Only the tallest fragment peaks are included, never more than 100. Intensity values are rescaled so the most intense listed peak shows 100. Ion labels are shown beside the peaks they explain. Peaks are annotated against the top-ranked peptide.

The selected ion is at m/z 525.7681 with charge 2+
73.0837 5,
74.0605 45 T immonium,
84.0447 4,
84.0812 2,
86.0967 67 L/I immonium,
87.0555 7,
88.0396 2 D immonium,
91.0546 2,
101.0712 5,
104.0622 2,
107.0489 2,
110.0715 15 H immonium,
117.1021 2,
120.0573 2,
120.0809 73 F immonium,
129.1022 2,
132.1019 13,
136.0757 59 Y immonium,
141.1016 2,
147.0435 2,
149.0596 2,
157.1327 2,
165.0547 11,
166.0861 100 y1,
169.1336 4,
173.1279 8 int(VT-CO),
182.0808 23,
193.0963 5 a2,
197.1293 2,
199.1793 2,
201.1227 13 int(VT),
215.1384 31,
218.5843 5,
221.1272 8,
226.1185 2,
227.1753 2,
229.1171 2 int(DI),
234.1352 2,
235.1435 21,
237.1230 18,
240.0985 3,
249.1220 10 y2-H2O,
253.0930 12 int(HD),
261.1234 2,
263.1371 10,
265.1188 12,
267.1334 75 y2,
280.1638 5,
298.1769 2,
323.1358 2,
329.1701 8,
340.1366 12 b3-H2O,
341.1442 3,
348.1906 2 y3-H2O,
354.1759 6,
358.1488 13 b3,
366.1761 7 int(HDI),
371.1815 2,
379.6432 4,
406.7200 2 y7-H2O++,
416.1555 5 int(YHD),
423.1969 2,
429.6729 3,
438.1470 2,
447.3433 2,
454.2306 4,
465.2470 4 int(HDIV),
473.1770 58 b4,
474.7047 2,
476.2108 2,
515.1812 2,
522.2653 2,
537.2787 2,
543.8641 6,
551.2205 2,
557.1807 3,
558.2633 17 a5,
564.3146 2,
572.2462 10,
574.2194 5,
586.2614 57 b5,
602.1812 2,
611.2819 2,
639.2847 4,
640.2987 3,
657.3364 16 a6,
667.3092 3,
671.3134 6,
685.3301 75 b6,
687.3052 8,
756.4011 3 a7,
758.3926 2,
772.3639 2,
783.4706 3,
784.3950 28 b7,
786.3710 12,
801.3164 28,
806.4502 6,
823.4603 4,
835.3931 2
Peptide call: GYHDIVVTF
Estimated probability: 0.99
Modified residues: none
Formula: C50H71N11O14
Calculated monoisotopic mass: 1049.5182 Da
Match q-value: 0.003
Precursor neutral mass: 1049.522 Da

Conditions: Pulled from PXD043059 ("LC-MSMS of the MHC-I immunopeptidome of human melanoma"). The sample was sourced from Homo sapiens. Conditions of this sample: extract: MHC class I immunoprecipitated peptides. A protease was not used on the sample before the peptides were measured. Spectra were acquired on orbitrap.